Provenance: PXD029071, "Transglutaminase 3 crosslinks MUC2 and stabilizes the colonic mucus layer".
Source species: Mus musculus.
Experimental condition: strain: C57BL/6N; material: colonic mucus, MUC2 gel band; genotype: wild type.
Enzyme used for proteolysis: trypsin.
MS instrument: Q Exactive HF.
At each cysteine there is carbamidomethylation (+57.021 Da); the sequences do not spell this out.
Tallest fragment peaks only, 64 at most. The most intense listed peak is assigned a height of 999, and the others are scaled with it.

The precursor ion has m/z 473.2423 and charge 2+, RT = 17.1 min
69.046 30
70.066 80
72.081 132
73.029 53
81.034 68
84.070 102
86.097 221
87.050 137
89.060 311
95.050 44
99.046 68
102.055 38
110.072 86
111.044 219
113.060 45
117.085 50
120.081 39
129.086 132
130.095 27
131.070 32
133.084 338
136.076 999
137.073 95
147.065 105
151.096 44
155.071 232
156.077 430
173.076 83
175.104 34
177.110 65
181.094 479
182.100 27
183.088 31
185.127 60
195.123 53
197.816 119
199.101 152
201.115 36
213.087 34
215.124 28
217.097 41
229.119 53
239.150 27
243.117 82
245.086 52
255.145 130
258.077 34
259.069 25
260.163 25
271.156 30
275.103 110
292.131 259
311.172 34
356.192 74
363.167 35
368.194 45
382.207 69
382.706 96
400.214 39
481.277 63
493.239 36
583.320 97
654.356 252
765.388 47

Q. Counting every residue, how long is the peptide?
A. The peptide is 9 residues long.

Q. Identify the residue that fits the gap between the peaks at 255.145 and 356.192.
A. The interval measures 101.047 and matches threonine (T), residue mass 101.048.

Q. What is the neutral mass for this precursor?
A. 944.470 Da, i.e. (m/z − 1.00728) × 2.

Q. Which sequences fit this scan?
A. YQAGGLTVH - 98%

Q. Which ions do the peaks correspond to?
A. 136.076 -> imm(Y) | 156.077 -> y1 | 292.131 -> b2 | 654.356 -> y7 | 86.097 -> imm(L/I) | 72.081 -> imm(V) | 255.145 -> y2 | 275.103 -> b2-NH3 | 583.320 -> y6 | 382.706 -> y8-H2O++ | 110.072 -> imm(H) | 356.192 -> y3 | 765.388 -> y8-NH3 | 363.167 -> b3

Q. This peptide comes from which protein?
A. Epiplakin (Eppk1, Q8R0W0), residues 2483 to 2491.

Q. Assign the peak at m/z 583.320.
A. What appears at m/z 583.320 is y6, namely the last 6 residues (GGLTVH), charge 1+.